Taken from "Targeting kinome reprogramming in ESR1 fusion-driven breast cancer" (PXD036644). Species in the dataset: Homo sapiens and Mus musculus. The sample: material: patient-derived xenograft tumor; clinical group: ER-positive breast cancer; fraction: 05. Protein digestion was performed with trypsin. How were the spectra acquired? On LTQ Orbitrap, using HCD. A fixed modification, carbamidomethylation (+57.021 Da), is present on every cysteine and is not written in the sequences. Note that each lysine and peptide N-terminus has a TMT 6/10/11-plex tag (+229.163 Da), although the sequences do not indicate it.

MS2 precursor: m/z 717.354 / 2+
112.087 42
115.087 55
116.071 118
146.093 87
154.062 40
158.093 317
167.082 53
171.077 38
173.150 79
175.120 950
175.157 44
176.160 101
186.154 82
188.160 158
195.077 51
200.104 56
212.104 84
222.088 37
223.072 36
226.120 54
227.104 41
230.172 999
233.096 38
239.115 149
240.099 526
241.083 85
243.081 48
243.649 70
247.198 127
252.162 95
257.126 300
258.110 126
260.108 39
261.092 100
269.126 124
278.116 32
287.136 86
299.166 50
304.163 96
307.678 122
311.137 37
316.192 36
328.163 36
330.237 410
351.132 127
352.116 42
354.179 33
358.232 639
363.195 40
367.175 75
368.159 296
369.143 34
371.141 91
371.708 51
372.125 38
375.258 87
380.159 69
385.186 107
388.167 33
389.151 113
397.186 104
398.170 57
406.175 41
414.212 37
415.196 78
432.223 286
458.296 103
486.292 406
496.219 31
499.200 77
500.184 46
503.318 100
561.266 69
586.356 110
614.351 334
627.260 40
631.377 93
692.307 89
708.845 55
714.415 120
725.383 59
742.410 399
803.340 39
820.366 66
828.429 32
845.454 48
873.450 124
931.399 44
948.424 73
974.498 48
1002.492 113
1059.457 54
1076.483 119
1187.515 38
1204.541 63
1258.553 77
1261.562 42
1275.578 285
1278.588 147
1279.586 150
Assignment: QQQQMEQER, probability 99%
Mods: only the fixed ones
Elemental formula: C54[13C]4H97N18[15N]O21S
Calculated mass: 1432.6932 Da
Share of listed intensity explained: 64%
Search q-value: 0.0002
Protein match: Plectin (PLEC, Q15149)
Position in protein: 2674-2682
Protein's organism: Homo sapiens
Neutral mass: 1432.693 Da
Marked peaks: 112.087 (immonium R-NH3) | 158.093 (y1-NH3) | 175.120 (y1) | 230.172 (tag ion) | 233.096 (internal-ME-CO) | 240.099 (internal-EQ-H2O) | 243.081 (internal-ME-H2O) | 257.126 (internal-QQ) | 258.110 (internal-EQ) | 260.108 (internal-QM) | 261.092 (internal-ME) | 287.136 (y2-NH3) | 304.163 (y2) | 330.237 (a1) | 358.232 (b1) | 371.141 (internal-QME-H2O) | 385.186 (internal-QQQ) | 388.167 (internal-QQM) | 389.151 (internal-QME) | 414.212 (y3-H2O) | 415.196 (y3-NH3) | 432.223 (y3) | 458.296 (a2) | 486.292 (b2) | 561.266 (y4) | 586.356 (a3) | 614.351 (b3) | 692.307 (y5) | 708.845 (parent-NH3²⁺) | 714.415 (a4) | 725.383 (b4-NH3) | 742.410 (b4) | 803.340 (y6-NH3) | 820.366 (y6) | 845.454 (a5) | 873.450 (b5) | 931.399 (y7-NH3) | 948.424 (y7) | 974.498 (a6) | 1002.492 (b6) | 1059.457 (y8-NH3) | 1076.483 (y8)